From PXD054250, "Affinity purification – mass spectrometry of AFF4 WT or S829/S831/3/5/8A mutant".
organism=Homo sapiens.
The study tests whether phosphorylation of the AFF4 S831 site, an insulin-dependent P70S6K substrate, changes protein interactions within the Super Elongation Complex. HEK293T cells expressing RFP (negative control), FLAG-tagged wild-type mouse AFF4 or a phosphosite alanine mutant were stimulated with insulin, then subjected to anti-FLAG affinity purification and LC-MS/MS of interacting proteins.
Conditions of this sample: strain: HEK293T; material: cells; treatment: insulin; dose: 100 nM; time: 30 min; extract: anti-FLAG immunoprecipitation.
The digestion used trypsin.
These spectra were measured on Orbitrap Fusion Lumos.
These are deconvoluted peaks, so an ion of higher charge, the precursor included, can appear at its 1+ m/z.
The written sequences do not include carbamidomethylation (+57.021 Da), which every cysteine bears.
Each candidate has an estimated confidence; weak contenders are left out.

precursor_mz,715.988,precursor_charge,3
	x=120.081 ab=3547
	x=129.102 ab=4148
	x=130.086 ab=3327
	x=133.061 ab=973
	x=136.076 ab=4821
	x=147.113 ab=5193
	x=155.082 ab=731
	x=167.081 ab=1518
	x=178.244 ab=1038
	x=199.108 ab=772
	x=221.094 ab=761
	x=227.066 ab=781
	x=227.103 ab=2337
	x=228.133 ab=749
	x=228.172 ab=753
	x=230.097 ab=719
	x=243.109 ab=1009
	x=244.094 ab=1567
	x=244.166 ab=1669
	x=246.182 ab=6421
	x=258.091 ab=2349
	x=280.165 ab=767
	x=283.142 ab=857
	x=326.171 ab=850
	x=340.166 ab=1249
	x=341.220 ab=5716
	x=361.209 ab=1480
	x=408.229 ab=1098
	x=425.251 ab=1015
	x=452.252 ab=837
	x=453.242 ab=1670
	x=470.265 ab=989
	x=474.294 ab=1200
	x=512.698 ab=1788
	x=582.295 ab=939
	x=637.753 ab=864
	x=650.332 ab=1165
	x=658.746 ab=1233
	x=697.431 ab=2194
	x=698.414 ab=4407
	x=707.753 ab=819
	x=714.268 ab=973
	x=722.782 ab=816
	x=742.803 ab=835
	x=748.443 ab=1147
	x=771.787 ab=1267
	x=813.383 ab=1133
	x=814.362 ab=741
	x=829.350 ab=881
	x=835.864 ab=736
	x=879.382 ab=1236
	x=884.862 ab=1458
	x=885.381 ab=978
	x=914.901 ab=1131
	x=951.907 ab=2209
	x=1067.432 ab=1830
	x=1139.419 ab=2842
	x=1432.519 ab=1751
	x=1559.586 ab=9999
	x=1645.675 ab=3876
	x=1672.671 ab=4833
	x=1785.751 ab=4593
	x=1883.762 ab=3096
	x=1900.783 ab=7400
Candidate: DQMQQQLNDYEQLLDVK, carrying a potassium ion in place of a proton (+37.956 Da) at an undetermined site 40%
Neutral mass: 2144.942 Da
Peak labels: 129.102 y1-H2O+, 130.086 y1-NH3+, 136.076 immonium Y, 147.113 y1+, 228.133 int LN, 228.172 y2-H2O+, 246.182 y2+, 361.209 y3+, 470.265 int QLLD, 474.294 y4+, 697.431 y6-H2O+, 698.414 y6-NH3+, 1139.419 b9+, 1559.586 b12+, 1672.671 b13+, 1785.751 b14+, 1883.762 b15-NH3+, 1900.783 b15+